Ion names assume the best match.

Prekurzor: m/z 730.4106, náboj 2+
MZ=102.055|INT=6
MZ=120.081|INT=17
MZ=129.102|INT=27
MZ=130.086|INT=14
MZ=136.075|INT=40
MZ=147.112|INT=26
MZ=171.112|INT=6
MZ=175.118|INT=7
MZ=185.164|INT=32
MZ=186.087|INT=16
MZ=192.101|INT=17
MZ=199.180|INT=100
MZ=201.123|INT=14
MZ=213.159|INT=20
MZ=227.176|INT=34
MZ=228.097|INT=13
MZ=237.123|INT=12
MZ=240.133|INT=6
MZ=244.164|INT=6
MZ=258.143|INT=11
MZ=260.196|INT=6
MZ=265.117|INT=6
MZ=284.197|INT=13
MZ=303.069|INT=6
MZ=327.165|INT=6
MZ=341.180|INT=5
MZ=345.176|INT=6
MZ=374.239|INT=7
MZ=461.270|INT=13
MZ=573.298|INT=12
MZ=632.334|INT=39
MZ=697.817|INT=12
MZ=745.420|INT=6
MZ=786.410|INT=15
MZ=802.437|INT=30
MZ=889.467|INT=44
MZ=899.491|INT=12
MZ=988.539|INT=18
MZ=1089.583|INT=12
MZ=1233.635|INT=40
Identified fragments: 147.112 is y1 +K, 260.196 is y2 +L, 374.239 is y3 +N, 461.270 is y4 +S, 632.334 is y6 +GN, 745.420 is y7 +I, 802.437 is y8 +G, 889.467 is y9 +S, 988.539 is y10 +V, 1089.583 is y11 +T, 1233.635 is y13 +GS, 227.176 is b2 +II, 284.197 is b3 +G, 129.102 is y1-H2O, 130.086 is y1-NH3, 199.180 is a2, 171.112 is internal-IG, 201.123 is internal-TV, 240.133 is internal-IGS-H2O, 258.143 is internal-IGS, 345.176 is internal-GSTV
First choice: IIGSTVSGIGNSNLK [0.99]
PTMs: none
Monoisotopic mass: 1458.8042 Da
Share of listed intensity explained: 64%
Bonds covered: 12 of 14
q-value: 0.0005
Precursor neutral mass: 1458.807 Da
Order not fixed by the main ion series: G10-N11

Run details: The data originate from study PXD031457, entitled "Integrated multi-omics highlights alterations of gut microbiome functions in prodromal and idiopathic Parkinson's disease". Sample conditions: organism: human gut metagenome; material: feces. The proteins had been digested by trypsin. Instrument of acquisition: Q Exactive HF.